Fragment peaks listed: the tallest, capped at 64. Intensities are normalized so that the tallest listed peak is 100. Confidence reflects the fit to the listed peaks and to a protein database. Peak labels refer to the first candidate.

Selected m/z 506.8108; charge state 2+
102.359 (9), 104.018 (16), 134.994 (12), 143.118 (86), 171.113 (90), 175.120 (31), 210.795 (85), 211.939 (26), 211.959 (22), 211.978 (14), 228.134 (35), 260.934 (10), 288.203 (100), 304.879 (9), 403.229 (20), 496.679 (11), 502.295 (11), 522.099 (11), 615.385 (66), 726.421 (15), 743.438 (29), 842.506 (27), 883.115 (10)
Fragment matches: {"175.12": "y1+ +R", "288.20": "y2+ +L", "403.23": "y3+ +D", "502.30": "y4+ +V", "615.39": "y5+ +I", "743.44": "y6+ +Q", "842.51": "y7+ +V", "171.11": "b2+ +AV", "726.42": "y6-NH3+", "143.12": "a2+", "228.13": "internal VQ"}
Top candidate: AVVQIVDLR, near certain
Mass error: -0.6 ppm
Share of listed intensity explained: 69%
Order not shown by the fragments: A1-V2

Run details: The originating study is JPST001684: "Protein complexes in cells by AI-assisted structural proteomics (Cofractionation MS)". This one is from Bacillus subtilis subsp. subtilis str. 168. B. subtilis 168 cells crosslinked in cell with DSSO or untreated, lysed, native size-exclusion co-fractionation, trypsin digestion, C18 cleanup; label-free LC-MS/MS on Q Exactive HF with Ultimate 3000, 90 min gradient; MaxQuant peak lists. Conditions of this sample: strain: 168. Enzyme: trypsin.